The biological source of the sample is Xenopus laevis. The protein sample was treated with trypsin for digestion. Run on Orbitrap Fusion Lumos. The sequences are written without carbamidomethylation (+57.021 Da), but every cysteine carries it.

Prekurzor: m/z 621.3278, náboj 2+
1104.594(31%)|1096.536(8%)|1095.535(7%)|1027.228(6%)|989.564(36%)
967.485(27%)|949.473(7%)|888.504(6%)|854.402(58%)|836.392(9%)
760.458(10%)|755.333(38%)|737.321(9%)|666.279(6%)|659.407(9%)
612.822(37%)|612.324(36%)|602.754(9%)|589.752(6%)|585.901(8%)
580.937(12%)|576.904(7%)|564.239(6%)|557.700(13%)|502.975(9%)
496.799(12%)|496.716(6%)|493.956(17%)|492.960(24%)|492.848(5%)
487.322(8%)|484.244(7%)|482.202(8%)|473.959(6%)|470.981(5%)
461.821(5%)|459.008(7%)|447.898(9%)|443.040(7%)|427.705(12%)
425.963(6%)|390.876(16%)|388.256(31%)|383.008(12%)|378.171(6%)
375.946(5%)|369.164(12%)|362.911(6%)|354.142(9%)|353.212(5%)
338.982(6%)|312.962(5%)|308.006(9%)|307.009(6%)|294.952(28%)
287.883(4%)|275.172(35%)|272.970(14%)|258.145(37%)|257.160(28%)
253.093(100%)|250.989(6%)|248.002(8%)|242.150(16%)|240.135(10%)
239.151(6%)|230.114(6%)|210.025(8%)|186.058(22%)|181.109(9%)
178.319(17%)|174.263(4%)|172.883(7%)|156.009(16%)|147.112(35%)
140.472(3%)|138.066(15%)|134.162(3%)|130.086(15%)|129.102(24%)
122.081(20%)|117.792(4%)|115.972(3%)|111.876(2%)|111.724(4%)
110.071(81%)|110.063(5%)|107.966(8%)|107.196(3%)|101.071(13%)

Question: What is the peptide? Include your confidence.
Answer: {"HDTQTTAVLQK": "99%"}

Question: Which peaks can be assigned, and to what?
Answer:
253.093  b2+
110.071  immonium H
854.402  b8+
755.333  b7+
612.822  precursor-NH3++
258.145  y2-NH3+
612.324  precursor-H2O++
989.564  y9+
147.112  y1+
275.172  y2+
1104.594  y10+
388.256  y3+
257.160  y2-H2O+
967.485  b9+
129.102  y1-H2O+
242.150  internal LQ
130.086  y1-NH3+
101.071  immonium Q
427.705  b8++
369.164  b7-H2O++
760.458  y7+
659.407  y6+
737.321  b7-H2O+
354.142  b3+
836.392  b8-H2O+
487.322  y4+
482.202  b4+
1096.536  b10+ isotope
484.244  b9++
949.473  b9-H2O+
1095.535  b10+
378.171  b7++
230.114  internal TQ
666.279  b6-H2O+
888.504  y8+

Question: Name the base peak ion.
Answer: m/z 253.093 represents b2+, namely the first 2 residues (HD), charge 1+.

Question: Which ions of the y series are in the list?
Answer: y1, y2, y3, y4, y6, y7, y8, y9 and y10.

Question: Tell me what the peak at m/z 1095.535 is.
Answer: m/z 1095.535 is due to b10+, that is, the first 10 residues (HDTQTTAVLQ), charge 1+.